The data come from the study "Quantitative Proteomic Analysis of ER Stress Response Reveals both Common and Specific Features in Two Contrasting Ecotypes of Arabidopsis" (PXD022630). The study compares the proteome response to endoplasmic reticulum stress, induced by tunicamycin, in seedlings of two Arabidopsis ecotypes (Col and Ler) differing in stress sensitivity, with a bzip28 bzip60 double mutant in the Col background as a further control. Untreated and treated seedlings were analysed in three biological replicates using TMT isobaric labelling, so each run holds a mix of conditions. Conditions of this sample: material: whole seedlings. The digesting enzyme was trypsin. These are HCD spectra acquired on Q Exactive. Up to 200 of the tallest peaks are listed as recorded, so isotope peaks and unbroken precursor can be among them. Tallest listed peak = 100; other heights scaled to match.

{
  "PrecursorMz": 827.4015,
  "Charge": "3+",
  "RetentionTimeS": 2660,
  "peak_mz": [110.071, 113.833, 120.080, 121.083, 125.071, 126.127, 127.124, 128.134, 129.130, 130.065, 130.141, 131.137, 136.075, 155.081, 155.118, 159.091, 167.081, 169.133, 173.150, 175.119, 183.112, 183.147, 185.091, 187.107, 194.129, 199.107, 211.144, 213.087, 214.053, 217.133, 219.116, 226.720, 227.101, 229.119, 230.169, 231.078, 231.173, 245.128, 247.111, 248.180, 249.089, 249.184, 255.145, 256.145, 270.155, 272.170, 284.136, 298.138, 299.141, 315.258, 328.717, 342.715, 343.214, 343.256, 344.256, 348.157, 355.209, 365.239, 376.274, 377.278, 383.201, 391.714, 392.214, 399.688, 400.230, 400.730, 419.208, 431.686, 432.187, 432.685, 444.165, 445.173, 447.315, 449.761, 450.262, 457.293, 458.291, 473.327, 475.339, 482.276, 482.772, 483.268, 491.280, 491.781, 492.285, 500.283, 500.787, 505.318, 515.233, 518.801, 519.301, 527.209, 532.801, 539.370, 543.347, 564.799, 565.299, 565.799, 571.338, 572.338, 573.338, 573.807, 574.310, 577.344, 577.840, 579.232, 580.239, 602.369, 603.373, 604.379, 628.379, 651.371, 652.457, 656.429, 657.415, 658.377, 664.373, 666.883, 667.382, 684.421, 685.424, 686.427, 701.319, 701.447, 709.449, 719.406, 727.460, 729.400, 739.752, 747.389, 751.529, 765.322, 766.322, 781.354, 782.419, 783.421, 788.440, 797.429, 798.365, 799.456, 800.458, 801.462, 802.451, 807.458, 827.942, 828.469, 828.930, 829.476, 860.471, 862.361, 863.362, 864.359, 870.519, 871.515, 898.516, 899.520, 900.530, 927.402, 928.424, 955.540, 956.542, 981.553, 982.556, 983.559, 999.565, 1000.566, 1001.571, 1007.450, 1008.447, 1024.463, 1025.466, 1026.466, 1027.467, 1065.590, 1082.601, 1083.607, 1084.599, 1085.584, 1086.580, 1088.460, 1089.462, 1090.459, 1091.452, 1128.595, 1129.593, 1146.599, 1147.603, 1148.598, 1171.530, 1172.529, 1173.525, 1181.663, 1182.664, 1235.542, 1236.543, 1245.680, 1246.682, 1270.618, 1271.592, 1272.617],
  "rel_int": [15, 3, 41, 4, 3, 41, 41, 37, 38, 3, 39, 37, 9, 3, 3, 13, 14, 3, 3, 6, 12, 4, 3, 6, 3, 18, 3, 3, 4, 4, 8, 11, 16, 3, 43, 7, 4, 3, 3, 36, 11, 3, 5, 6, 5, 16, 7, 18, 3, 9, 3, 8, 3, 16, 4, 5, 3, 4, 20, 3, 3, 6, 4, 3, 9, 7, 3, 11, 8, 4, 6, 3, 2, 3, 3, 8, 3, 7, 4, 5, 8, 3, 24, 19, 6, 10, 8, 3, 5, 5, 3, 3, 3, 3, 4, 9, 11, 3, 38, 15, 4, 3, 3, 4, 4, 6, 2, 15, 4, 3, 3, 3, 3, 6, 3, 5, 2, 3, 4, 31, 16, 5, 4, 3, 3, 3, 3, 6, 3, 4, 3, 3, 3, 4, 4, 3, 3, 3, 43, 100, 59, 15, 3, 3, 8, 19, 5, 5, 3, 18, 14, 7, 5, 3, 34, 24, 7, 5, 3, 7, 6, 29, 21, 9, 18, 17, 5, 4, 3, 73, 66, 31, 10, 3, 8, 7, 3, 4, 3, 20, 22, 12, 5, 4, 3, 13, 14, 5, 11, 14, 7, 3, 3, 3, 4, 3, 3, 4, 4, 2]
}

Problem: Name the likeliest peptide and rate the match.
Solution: [TMT6plex]-INNLDVTM[Oxidation]VFPEPWC[Carbamidomethyl]M[Oxidation]PR [very high]

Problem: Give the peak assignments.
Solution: y1 (175.12); y2 (272.17); y3 (419.21); y4 (579.23); y5 (765.32); y6 (862.36); y6++ (431.69); y8 (1088.46); y9 (1235.54); b1 (343.26); b2 (457.29); b3 (571.34); b4 (684.42); b5 (799.46); b6 (898.52); b7 (999.57); b8 (1146.60); b9 (1245.68); y2-NH3 (255.15); y3-CH4SO (355.21); y4-CH4SO (515.23); y5-CH4SO (701.32); y6-CH4SO (798.37); y6-CH4SO++ (399.69); y7-CH4SO (927.40); y8-CH4SO (1024.46); y9-CH4SO (1171.53); b5-NH3 (782.42); b7-H2O (981.55); b8-CH4SO (1082.60); b8-H2O (1128.60); b9-CH4SO (1181.66); a1 (315.26); a3 (543.35); a4 (656.43); a6 (870.52); internal VTM[Oxidation] (348.16); internal PWC[Carbamidomethyl] (444.17); F immonium (120.08); W immonium (159.09); cleaved tag (230.17); reporter ion (126.13); reporter ion (127.12); reporter ion (128.13); reporter ion (129.13); reporter ion (130.14); reporter ion (131.14); F immonium 13C (121.08); cleaved tag 13C (231.17); b1 13C (344.26); y6++ 13C (432.19); y6++ 13C2 (432.69); internal PWC[Carbamidomethyl] 13C (445.17); b2 13C (458.29); b3 13C (572.34); b3 13C2 (573.34); y4 13C (580.24); b4 13C (685.42); b4 13C2 (686.43); y5 13C (766.32); b5-NH3 13C (783.42); b5 13C (800.46); b5 13C2 (801.46); y6 13C (863.36); y6 13C2 (864.36); a6 13C (871.52); b6 13C (899.52); b6 13C2 (900.53); b7-H2O 13C (982.56); b7-H2O 13C2 (983.56); b7 13C (1000.57); b7 13C2 (1001.57); y8-CH4SO 13C (1025.47); y8-CH4SO 13C2 (1026.47); y8-CH4SO 13C3 (1027.47); b8-CH4SO 13C (1083.61); b8-CH4SO 13C2 (1084.60); y8 13C (1089.46); y8 13C2 (1090.46); y8 13C3 (1091.45); b8-H2O 13C (1129.59); b8 13C (1147.60); b8 13C2 (1148.60); y9-CH4SO 13C (1172.53); y9-CH4SO 13C2 (1173.53); b9-CH4SO 13C (1182.66); b9 13C (1246.68)

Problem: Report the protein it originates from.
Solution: Monodehydroascorbate reductase 1, peroxisomal (MDAR1, Q9LFA3), residues 184 to 201; the same sequence is also encoded elsewhere (other genes: 1).

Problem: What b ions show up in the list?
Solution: b1, b2, b3, b4, b5, b6, b7, b8 and b9.